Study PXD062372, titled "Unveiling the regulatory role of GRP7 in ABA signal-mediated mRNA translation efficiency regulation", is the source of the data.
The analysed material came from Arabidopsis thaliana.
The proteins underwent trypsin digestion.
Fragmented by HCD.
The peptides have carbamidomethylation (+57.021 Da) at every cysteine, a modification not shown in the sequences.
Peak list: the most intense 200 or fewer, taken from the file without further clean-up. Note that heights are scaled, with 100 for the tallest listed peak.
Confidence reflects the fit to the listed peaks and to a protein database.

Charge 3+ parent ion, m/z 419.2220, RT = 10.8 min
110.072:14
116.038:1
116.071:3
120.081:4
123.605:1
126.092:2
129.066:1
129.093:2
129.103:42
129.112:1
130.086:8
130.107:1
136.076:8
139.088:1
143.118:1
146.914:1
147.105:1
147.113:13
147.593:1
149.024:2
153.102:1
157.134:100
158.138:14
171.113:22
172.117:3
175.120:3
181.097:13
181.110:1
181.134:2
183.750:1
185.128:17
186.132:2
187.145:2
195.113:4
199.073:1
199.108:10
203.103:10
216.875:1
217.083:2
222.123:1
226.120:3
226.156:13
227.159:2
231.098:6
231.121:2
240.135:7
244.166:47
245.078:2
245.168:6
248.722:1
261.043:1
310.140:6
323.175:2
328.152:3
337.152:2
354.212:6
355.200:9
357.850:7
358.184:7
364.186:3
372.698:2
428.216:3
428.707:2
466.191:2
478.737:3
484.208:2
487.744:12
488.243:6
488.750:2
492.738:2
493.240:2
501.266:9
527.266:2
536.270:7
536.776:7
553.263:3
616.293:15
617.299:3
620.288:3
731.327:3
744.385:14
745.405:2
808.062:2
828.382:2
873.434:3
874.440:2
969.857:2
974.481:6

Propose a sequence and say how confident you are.
1. ALPTEKDEQPK [confident]

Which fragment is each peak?
y1-H2O+	129.103
y1-NH3+	130.086
y1-H2O+ isotope	130.107
y1+	147.113
a2+	157.134
a2+ isotope	158.138
int(PT-CO)	171.113
int(PT-CO) isotope	172.117
int(PT-H2O)	181.097
b2+	185.128
b2+ isotope	186.132
int(PT)	199.108
int(TE-CO)	203.103
int(DE-CO)	217.083
int(QP)	226.120
y2-H2O+	226.156
y2-H2O+ isotope	227.159
int(TE)	231.098
y2+	244.166
int(DE)	245.078
y2+ isotope	245.168
int(PTE-H2O)	310.140
int(PTE)	328.152
y3-H2O+	354.212
y3-NH3+	355.200
y9+++	357.850
y9+++ isotope	358.184
y6-NH3++	364.186
y6++	372.698
y7-H2O++	428.216
y7-NH3++	428.707
y8-H2O++	478.737
y8++	487.744
y8++ isotope	488.243
y4+	501.266
y9-H2O++	527.266
y9++	536.270
y9++ isotope	536.776
y5+	616.293
y5+ isotope	617.299
y6+	744.385
y7+	873.434
y7+ isotope	874.440
y8+	974.481